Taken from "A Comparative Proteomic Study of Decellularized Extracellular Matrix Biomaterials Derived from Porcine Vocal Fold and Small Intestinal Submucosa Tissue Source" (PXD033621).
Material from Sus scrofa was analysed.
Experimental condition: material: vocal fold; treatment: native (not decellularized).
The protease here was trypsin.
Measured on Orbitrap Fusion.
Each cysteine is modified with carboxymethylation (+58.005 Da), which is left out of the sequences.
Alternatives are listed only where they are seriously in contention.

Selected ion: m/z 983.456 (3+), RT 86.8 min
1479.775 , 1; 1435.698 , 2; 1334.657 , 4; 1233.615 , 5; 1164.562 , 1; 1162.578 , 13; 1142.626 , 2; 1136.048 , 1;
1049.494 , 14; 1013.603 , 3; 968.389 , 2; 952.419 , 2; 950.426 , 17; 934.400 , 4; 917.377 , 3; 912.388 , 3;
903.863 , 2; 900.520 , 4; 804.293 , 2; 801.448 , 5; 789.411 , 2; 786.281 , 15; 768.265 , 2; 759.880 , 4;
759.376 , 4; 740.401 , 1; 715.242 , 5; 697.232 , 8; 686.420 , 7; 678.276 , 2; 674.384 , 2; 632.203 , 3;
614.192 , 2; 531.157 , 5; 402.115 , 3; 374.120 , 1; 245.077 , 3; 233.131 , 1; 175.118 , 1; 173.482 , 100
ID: M[Oxidation]LTGSGDPKEEEEEEEELVDPLTTVR
Estimated probability: 0.90
Formula: C122H198N30O52S | Cleavages seen: 7 of 25 | Source protein: Ubiquinol-cytochrome c reductase hinge protein (UQCRH, A0A4X1WAN4) | Position in protein: 9-34 | Order not fixed by the main ion series: M1-D7, P8-E16, P21-V25
Fragment ions: {"175.118": "y1", "686.420": "y6", "801.448": "y7", "900.520": "y8", "1013.603": "y9", "1142.626": "y10", "1136.048": "y19²⁺", "678.276": "b7", "903.863": "b16²⁺", "968.389": "b17²⁺", "950.426": "y16-NH3²⁺", "233.131": "a2"}